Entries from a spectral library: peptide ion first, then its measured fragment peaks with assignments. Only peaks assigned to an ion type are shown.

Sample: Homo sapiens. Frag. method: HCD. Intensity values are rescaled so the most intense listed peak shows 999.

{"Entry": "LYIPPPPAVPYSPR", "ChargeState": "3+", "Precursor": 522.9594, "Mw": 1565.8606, "peak_mz": [136.076,167.118,169.098,175.119,183.149,195.113,211.145,233.129,249.160,255.145,261.124,266.149,268.166,272.172,277.155,310.164,359.204,363.203,365.218,374.208,390.239,460.256,462.271,487.291,492.270,540.796,559.325,584.346,589.322,602.296,619.321,681.400,718.390,789.425,821.491,849.487,886.478,920.558,948.556,983.531,1080.584], "h": [146,18,33,33,17,45,15,86,363,37,39,40,26,25,458,168,146,44,63,20,57,262,41,44,85,43,184,85,73,25,999,53,37,37,14,137,94,16,42,90,29], "label": ["Imm-Y","PP-CO internal","PA internal","y1","IP-CO internal","PP internal","IP internal","PY-CO internal","a2","y2-NH3","PY internal","PPA internal","PAV internal","y2","b2","y5(2+)","y3","PPPA internal","PPAV internal","YIP internal","b3","PPPPA internal","PPPAV internal","b4","y9(2+)","y10(2+)","PPPPAV internal","b5","y11(2+)","y5-NH3","y5","b6","y6","y7","a8","b8","y8","a9","b9","y9","y10"]}
Probability correct: 99%

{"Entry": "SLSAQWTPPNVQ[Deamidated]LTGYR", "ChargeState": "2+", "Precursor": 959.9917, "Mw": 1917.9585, "peak_mz": [136.076,159.092,173.129,175.119,201.123,269.125,270.145,287.135,288.155,341.182,359.192,395.204,408.225,416.193,440.214,469.241,487.251,496.252,524.774,537.267,573.301,573.803,609.335,673.330,738.375,774.378,951.466,1048.542], "h": [523,252,915,526,872,305,832,891,626,999,310,208,234,217,404,265,241,346,197,259,892,946,523,320,370,304,188,691], "label": ["Imm-Y","Imm-W","a2","y1","b2","SAQ-H2O internal","b3-H2O","SAQ internal","b3","b4-H2O","b4","y3","PPNV internal","QWT internal","PNVQ[Deamidated] internal","b5-H2O","b5","y4","y9(2+)","PPNVQ[Deamidated] internal","y10(2+)","y10(2+) iso1","y5","b6","y6","b7","precursor-NH3(2+)","y9"]}
Probability correct: 95%

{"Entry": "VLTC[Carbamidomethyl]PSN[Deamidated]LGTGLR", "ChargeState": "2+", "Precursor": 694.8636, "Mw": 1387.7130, "peak_mz": [133.043,175.119,185.165,213.160,215.139,234.091,262.085,296.196,314.207,345.124,345.225,446.272,503.293,616.377,731.404,818.434,897.483,898.465,915.489,1075.520,1158.560,1176.565], "h": [219,170,659,543,62,103,237,171,164,42,53,26,165,687,326,202,55,63,999,169,30,202], "label": ["Imm-C(cam)","y1","a2","b2","LT internal","TC[Carbamidomethyl]-CO internal","TC[Carbamidomethyl] internal","b3-H2O","b3","C[Carbamidomethyl]PS internal","y3","y4","y5","y6","y7","y8","y9-H2O","y9-NH3","y9","y10","y11-H2O","y11"]}
Probability correct: 99%

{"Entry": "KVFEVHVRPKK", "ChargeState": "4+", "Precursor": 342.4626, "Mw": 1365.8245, "peak_mz": [110.071,120.081,129.102,130.086,147.112,209.139,211.143,219.149,226.154,237.133,247.142,249.123,255.500,277.118,288.523,314.216,338.206,338.457,358.212,372.257,374.235,380.560,380.895,382.747,413.583,432.281,481.321,487.256,487.798,496.803,511.334,528.359,561.332,561.825,570.337,610.401,627.430,764.482], "h": [472,829,509,149,149,109,116,313,168,126,94,269,156,272,289,228,949,879,129,138,229,119,128,999,110,440,101,252,339,439,53,162,149,234,922,140,372,136], "label": ["Imm-H","Imm-F","y1-H2O","y1-NH3","y1","VH-CO internal","b2-NH3","VF-CO internal","PK internal","VH internal","VF internal","FE-CO internal","y6(3+)","FE internal","y7(3+)","y5(2+)","precursor-NH3(4+)","precursor-NH3(4+) iso1","b3-NH3","y3","y6-NH3(2+)","y9(3+)","y9(3+) iso1","y6(2+)","y10(3+)","y7(2+)","VRPK internal","b4-NH3","y8-H2O(2+)","y8(2+)","y4-NH3","y4","y9-H2O(2+)","y9-NH3(2+)","y9(2+)","y5-NH3","y5","y6"]}
Probability correct: 99%

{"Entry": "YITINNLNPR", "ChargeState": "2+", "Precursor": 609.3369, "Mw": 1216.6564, "peak_mz": [136.076,175.119,187.144,197.129,215.139,228.135,229.093,249.160,255.146,272.172,277.155,329.183,342.177,360.192,369.189,378.203,386.215,443.225,456.220,499.299,596.315,613.342,710.358,727.385,823.444,840.469,923.506,924.492,941.517,1054.602], "h": [677,73,284,27,89,33,46,871,102,210,238,25,52,140,84,106,99,28,28,90,21,141,75,663,16,288,19,55,999,51], "label": ["Imm-Y","y1","IT-CO internal","IT-H2O internal","IT internal","IN internal","NN internal","a2","y2-NH3","y2","b2","TIN internal","INN internal","b3-H2O","y3-NH3","b3","y3","TINN internal","NNLN internal","y4","y5-NH3","y5","y6-NH3","y6","y7-NH3","y7","y8-H2O","y8-NH3","y8","y9"]}
Probability correct: 99%